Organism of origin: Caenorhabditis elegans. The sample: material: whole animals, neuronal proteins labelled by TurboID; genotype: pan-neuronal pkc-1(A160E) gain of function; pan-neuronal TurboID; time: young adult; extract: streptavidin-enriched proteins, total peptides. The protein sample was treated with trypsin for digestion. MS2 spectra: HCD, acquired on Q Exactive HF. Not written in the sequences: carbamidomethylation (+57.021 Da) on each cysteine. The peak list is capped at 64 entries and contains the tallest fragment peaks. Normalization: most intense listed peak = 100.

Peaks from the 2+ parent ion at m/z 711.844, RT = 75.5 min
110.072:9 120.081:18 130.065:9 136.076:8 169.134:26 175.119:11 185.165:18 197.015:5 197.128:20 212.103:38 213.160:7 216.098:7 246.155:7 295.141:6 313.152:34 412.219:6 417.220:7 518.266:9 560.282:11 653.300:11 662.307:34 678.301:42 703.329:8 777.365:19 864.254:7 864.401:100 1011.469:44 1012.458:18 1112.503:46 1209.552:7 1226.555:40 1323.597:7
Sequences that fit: {"VPNTFSVCTNQR": "99%"}
Elemental formula: C59H95N19O20S | Intensity explained: 83% | Bonds covered: 10 of 11 | From protein: Kinesin-like protein unc-104 (unc-104, P23678) | Measured neutral mass: 1421.673 Da
Fragment assignments:
120.081  imm. F
169.134  a2
175.119  y1
197.128  b2
212.103  PN internal
216.098  NT internal
295.141  PNT-H2O internal
313.152  PNT internal
412.219  b4
417.220  y3
518.266  y4
653.300  y11-H2O++
662.307  y11++
678.301  y5
703.329  p-NH3++
777.365  y6
864.401  y7
1011.469  y8
1112.503  y9
1226.555  y10
1323.597  y11